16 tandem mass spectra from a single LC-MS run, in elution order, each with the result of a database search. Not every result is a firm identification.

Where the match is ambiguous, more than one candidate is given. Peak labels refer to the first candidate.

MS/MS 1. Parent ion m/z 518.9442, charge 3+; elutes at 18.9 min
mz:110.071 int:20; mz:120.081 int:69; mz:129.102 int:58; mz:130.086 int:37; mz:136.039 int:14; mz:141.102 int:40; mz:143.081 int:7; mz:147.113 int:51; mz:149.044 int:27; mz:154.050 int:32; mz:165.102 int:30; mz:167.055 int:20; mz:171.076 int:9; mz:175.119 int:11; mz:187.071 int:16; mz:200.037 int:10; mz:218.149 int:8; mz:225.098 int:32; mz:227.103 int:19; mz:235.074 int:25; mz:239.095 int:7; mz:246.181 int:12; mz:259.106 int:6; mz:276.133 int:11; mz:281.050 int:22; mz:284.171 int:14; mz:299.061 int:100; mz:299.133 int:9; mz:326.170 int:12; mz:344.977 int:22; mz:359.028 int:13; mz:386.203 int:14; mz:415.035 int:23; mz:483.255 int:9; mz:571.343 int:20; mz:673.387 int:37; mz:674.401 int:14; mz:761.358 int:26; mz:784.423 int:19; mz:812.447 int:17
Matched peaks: 129.102 y1-18; 130.086 y1-17; 147.113 y1; 246.181 y2; 386.203 b3; 483.255 b4; 571.343 y5
Peptide matches: {"K(+57.02)EAPPM(+15.99)EKPEVVK": 0.30}

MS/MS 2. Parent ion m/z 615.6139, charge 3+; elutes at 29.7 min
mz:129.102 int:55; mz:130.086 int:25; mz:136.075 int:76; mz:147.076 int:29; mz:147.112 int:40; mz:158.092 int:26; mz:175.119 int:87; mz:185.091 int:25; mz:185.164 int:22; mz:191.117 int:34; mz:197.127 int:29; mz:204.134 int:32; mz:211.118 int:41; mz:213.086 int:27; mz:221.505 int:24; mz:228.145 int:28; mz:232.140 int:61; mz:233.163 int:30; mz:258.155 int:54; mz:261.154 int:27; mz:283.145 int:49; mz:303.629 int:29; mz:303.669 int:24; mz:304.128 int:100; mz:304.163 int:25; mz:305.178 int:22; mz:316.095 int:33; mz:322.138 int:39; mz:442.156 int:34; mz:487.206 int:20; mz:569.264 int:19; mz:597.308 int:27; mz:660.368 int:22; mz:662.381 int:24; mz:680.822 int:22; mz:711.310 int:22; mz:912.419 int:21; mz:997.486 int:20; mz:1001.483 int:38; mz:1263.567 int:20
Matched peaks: 129.102 y1-18; 130.086 y1-17; 136.075 imm(Y); 147.076 a2; 147.112 y1; 204.134 y2; 304.128 b3-18; 305.178 y3; 322.138 b3; 442.156 int(PDGGD); 662.381 y6; 680.822 y13(2+); 1263.567 y12
Peptide matches: {"SSFYPDGGDQETAK(+57.02)TGK": 0.40}

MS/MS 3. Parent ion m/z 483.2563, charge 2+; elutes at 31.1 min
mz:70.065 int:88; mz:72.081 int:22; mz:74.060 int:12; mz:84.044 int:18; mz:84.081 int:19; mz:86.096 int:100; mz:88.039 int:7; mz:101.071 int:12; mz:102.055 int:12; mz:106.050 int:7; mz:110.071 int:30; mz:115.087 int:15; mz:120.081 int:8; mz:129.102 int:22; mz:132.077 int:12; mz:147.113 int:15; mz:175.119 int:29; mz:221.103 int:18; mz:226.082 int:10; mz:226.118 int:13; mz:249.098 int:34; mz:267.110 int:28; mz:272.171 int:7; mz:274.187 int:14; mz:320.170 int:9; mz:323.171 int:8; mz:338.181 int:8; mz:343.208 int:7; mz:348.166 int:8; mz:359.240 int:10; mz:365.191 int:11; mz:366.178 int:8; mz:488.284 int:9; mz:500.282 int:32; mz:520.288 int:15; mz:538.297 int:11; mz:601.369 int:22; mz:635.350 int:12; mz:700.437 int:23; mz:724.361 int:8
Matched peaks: 70.065 imm(P); 84.044 imm(Q-17); 86.096 imm(L/I); 88.039 y1-18; 101.071 imm(Q); 106.050 y1; 110.071 imm(H); 320.170 b3-18; 323.171 int(PPQ); 338.181 b3; 520.288 b5-18; 538.297 b5; 635.350 b6
Peptide matches: {"SLHSLPPQS": 0.70}

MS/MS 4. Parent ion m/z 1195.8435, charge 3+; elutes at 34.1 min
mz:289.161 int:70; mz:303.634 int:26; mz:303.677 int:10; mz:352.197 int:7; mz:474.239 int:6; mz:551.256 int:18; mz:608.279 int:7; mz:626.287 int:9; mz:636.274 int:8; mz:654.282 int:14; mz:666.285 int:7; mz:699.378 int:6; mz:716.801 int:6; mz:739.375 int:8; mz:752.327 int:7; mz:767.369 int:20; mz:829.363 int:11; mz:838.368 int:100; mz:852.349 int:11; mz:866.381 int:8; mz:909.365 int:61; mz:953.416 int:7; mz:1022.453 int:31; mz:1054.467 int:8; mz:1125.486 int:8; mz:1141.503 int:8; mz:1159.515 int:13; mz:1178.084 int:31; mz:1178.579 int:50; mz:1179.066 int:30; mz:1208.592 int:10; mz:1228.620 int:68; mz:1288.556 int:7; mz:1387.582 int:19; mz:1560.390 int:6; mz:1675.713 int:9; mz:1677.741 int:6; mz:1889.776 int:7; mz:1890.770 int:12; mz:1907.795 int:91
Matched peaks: no assignments
Peptide matches: none found

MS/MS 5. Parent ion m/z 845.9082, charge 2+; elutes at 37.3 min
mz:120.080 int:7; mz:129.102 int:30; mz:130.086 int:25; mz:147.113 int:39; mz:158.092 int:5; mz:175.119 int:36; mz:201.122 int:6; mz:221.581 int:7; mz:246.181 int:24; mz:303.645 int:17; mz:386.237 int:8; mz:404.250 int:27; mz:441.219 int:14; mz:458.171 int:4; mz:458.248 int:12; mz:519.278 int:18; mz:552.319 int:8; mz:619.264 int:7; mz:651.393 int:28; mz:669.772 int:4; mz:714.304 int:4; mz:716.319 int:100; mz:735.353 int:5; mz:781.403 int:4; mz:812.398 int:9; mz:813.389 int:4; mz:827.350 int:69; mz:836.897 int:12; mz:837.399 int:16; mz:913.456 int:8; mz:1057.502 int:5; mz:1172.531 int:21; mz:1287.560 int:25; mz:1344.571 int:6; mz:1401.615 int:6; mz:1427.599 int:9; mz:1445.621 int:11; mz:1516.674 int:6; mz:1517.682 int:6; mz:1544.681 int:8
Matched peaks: no assignments
Peptide matches: no confident match

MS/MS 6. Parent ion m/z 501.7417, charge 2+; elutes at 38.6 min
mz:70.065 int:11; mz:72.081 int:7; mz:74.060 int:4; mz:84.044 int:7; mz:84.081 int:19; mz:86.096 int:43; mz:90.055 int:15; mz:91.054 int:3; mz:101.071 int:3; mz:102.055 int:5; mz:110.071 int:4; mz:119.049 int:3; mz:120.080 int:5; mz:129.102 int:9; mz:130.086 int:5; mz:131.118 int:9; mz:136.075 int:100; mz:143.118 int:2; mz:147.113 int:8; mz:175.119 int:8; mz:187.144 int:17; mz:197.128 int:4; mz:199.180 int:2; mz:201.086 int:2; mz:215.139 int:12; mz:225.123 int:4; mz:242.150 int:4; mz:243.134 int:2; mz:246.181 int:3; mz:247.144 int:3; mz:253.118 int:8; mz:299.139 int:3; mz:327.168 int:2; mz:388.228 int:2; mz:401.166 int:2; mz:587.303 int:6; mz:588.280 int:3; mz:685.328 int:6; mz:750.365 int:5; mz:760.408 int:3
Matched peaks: 84.044 imm(E-18); 84.081 imm(K-17); 86.096 imm(L/I); 90.055 y1; 102.055 imm(E); 136.075 imm(Y); 215.139 int(EI-28); 225.123 int(EI-18); 243.134 int(EI); 253.118 y2; 327.168 b3-18; 587.303 b5; 750.365 b6
Peptide matches: {"KSEIEYYA": 0.40}

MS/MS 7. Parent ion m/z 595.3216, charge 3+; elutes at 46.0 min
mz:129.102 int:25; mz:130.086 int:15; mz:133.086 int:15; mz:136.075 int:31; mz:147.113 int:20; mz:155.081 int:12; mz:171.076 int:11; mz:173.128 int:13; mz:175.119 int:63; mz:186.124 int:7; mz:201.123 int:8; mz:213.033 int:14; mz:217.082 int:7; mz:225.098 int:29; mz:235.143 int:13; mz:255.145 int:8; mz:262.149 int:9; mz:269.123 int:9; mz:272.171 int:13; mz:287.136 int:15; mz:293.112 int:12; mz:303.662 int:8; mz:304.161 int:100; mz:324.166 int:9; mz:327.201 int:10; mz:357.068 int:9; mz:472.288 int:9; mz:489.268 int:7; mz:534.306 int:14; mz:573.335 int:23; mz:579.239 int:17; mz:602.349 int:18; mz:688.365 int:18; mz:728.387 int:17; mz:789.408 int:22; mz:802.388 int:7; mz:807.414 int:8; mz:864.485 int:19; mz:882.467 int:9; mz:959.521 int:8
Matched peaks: 175.119 y1; 186.124 b2; 255.145 y2-17; 272.171 y2; 472.288 y4; 573.335 y5; 688.365 y6; 728.387 b6; 789.408 y7; 882.467 b8; 959.521 y9
Peptide matches: {"KGEK(+57.02)DIPGLTDTTVPR": 0.55, "K(+57.02)GEKDIPGLTDTTVPR": 0.10}

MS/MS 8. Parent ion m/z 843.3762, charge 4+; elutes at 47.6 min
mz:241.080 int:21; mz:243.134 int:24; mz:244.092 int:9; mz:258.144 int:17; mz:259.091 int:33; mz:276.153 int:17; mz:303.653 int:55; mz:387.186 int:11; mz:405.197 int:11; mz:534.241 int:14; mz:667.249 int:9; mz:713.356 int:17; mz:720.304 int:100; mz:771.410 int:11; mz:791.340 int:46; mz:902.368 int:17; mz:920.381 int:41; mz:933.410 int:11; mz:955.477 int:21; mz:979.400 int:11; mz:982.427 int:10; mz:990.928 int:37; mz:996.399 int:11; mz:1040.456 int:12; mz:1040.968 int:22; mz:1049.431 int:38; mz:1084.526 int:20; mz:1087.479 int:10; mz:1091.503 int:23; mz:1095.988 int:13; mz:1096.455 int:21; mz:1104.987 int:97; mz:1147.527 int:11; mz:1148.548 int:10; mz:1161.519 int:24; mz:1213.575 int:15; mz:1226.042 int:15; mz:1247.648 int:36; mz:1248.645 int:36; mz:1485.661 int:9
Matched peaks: 241.080 int(EE-18); 243.134 int(EL); 244.092 int(N(+0.98)Q); 258.144 y2-18; 259.091 int(EE); 276.153 y2; 387.186 y3-18; 405.197 y3; 534.241 y4; 713.356 b6; 720.304 y6; 791.340 y7; 902.368 y8-18; 920.381 y8; 933.410 b16(2+); 955.477 b8; 982.427 b17-17(2+); 990.928 b17(2+); 1040.456 b18(2+); 1049.431 y9; 1084.526 b9; 1095.988 b19-18(2+); 1096.455 b19-17(2+); 1104.987 b19(2+); 1161.519 b20(2+); 1213.575 b10; 1226.042 b21(2+)
Peptide matches: {"VAQREEELEETGN(+0.98)QHNDVEIEEAGEEEEK": 0.40, "VAQREEELEETGNQHN(+0.98)DVEIEEAGEEEEK": 0.35, "VAQREEELEETGNQ(+0.98)HNDVEIEEAGEEEEK": 0.20}

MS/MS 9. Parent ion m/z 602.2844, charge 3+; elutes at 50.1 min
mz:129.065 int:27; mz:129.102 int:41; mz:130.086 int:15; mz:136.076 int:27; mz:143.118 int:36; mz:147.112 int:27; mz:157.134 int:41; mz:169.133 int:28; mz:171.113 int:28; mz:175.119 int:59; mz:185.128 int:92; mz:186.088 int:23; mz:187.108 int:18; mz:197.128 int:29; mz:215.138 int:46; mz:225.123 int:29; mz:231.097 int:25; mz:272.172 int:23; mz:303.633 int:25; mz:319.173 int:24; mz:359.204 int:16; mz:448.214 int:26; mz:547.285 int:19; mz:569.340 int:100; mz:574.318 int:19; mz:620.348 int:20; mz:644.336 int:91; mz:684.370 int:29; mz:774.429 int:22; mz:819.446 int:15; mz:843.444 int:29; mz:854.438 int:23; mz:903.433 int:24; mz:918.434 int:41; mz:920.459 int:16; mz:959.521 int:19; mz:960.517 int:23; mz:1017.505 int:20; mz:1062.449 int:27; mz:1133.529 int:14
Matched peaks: 129.065 b2; 175.119 y1; 319.173 y3; 448.214 y4; 547.285 y5; 644.336 y6; 1062.449 b12
Peptide matches: {"GAEAANVTGPDGVPVEGSR with a sodium ion in place of a proton (+21.982 Da) (unlocalised)": 0.40}

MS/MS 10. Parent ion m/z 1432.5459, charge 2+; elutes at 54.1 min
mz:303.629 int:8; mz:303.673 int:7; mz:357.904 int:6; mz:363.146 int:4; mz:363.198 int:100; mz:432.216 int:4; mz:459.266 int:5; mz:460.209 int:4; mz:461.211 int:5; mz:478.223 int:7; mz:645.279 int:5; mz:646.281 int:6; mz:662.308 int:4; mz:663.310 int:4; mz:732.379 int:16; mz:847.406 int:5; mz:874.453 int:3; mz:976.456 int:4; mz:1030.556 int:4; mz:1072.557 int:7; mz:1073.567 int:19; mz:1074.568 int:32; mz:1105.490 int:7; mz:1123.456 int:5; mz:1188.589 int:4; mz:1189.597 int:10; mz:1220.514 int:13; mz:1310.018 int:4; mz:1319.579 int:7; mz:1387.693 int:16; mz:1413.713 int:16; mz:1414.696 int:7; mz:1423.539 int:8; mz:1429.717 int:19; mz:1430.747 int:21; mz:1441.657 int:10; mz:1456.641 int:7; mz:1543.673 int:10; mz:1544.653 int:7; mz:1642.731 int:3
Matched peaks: 459.266 y4; 732.379 y6; 847.406 y7; 976.456 y8; 1105.490 y9; 1123.456 y19(2+); 1220.514 y10; 1310.018 y22(2+); 1319.579 y11; 1423.539 parent-17(2+); 1456.641 y12; 1543.673 y13; 1642.731 y14
Peptide matches: {"EDEEDEEDDDVSHVDEEDC(+57.02)LGVQR with an M+1 precursor": 0.99}

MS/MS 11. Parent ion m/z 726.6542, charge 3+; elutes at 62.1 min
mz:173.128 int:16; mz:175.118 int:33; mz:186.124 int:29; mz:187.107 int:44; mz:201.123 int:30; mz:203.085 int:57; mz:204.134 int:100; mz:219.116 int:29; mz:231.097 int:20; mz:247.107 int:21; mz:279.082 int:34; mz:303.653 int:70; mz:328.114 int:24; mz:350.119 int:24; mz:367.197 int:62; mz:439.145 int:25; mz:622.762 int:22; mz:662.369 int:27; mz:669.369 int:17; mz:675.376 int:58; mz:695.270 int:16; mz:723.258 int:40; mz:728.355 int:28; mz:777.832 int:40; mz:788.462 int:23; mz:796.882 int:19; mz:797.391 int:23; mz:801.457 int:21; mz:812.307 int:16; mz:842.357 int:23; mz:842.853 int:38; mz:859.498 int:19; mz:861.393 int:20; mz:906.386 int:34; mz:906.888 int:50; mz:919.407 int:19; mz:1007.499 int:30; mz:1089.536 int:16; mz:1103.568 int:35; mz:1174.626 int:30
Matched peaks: 186.124 y2-18; 187.107 y2-17; 204.134 y2; 231.097 int(TE); 328.114 b3; 367.197 y3; 439.145 b4-18; 622.762 b10(2+); 723.258 b6; 728.355 y11(2+); 777.832 b12(2+); 796.882 y12(2+); 797.391 y12(2+) iso1; 842.357 b13(2+); 842.853 b13(2+) iso1; 906.386 b14(2+); 906.888 b14(2+) iso1
Peptide matches: {"ED(-18.01)TEEHHLRDYFEQYGK": 0.50, "EDTE(-18.01)EHHLRDYFEQYGK": 0.15, "EDT(-18.01)EEHHLRDYFEQYGK": 0.15, "E(-18.01)DTEEHHLRDYFEQYGK": 0.10}

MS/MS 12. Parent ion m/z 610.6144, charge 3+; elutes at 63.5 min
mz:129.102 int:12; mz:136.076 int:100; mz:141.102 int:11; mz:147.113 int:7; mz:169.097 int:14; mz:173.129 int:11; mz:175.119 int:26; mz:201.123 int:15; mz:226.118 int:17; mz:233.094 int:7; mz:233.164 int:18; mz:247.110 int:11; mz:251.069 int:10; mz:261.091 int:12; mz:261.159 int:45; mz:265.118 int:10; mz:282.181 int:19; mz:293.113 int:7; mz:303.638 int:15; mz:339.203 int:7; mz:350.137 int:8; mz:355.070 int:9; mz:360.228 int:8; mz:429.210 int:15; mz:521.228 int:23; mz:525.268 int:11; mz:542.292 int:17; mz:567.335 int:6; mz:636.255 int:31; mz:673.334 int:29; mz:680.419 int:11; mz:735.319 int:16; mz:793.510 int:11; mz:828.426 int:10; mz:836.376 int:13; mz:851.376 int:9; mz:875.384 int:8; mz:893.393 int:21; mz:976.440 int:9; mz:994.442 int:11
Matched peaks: 136.076 imm(Y); 173.129 int(TV-28); 175.119 y1; 201.123 int(TV); 226.118 b2-17; 265.118 int(YT); 429.210 b4; 521.228 y3; 525.268 b5-17; 542.292 b5; 636.255 y4; 673.334 b6; 735.319 y5; 836.376 y6; 875.384 y7-18; 893.393 y7; 994.442 y8
Peptide matches: {"(+57.02)-KGADIMYTGTVDC(+57.02)WR": 0.45, "K(+57.02)GADIMYTGTVDC(+57.02)WR": 0.30}

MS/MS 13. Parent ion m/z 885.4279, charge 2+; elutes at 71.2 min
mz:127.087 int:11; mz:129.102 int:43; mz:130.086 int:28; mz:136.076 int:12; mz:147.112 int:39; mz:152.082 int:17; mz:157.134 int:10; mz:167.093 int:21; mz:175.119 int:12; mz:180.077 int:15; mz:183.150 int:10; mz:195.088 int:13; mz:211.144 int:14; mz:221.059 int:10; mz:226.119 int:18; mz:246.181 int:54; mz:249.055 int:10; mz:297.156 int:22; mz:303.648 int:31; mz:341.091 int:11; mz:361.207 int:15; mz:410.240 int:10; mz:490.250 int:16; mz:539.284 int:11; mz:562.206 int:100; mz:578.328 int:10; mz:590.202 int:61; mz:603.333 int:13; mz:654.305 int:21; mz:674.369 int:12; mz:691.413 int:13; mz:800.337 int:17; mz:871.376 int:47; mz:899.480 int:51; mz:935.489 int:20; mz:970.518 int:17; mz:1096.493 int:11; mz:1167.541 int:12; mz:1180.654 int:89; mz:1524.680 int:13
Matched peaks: no assignments
Peptide matches: no reliable match

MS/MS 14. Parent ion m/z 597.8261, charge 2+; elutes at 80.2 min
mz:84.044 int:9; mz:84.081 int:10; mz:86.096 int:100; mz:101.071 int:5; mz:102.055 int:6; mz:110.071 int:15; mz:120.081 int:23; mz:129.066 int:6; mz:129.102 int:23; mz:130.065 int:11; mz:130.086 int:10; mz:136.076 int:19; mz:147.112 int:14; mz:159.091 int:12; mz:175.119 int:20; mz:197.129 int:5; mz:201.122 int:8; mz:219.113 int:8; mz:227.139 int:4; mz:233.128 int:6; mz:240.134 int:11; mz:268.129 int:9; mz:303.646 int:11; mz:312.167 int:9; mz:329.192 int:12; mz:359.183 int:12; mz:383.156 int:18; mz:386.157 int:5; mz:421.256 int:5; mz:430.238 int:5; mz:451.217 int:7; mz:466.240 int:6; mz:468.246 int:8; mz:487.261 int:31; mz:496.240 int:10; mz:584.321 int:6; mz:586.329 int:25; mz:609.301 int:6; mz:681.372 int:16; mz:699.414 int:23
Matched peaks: 86.096 imm(L/I); 175.119 y1; 240.134 a3; 268.129 b3; 312.167 y3-17; 329.192 y3; 383.156 b4; 430.238 y4; 468.246 a5; 487.261 y5; 496.240 b5; 586.329 y6; 699.414 y7
Peptide matches: {"N(-17.03)GIDILVGTPGR": 0.70}

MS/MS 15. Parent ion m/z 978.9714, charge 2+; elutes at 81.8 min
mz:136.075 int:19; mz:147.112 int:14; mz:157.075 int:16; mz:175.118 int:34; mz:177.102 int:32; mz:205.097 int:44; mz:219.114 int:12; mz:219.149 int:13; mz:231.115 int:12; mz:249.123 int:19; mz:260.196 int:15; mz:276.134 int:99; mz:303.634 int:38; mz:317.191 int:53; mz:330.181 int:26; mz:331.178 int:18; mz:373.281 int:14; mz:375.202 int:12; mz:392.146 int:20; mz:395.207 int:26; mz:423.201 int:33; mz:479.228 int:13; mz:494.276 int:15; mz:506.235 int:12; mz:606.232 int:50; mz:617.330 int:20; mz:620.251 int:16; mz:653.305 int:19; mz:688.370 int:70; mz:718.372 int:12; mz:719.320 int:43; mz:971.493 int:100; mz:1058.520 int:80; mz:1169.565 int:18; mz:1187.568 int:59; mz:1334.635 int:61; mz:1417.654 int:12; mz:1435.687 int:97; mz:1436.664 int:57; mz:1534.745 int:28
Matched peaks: 175.118 y1; 177.102 a2; 205.097 b2; 219.114 int(FA); 249.123 int(TF); 276.134 b3; 317.191 y3; 395.207 a4; 423.201 b4; 617.330 y5; 688.370 y6; 971.493 y9; 1058.520 y10; 1169.565 y11-18; 1187.568 y11; 1334.635 y12; 1417.654 y13-18; 1435.687 y13; 1534.745 y14
Peptide matches: {"GFAFVTFESPADAK(+57.02)DAAR": 0.75}

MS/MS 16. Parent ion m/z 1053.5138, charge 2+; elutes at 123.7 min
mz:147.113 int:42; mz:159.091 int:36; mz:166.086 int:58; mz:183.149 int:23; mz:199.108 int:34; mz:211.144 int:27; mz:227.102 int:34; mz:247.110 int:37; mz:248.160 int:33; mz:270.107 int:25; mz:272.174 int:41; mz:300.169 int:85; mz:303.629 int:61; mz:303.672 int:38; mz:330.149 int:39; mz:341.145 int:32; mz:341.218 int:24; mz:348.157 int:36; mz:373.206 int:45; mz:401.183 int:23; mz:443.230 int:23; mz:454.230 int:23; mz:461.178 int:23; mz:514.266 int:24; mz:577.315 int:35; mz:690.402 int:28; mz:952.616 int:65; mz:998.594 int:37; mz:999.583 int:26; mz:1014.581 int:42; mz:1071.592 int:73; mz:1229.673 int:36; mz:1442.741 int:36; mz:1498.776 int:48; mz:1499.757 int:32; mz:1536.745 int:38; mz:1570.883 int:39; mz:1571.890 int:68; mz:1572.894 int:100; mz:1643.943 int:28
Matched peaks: no assignments
Peptide matches: no peptide assigned

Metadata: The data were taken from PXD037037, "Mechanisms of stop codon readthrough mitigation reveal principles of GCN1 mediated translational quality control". Species in the dataset: Caenorhabditis elegans and Homo sapiens. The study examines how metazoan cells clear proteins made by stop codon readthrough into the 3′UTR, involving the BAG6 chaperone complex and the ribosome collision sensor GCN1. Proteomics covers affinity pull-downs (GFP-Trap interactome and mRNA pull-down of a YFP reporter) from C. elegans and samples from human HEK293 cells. Digestion enzyme: trypsin. Mass spectrometer Q Exactive HF, fragmentation HCD.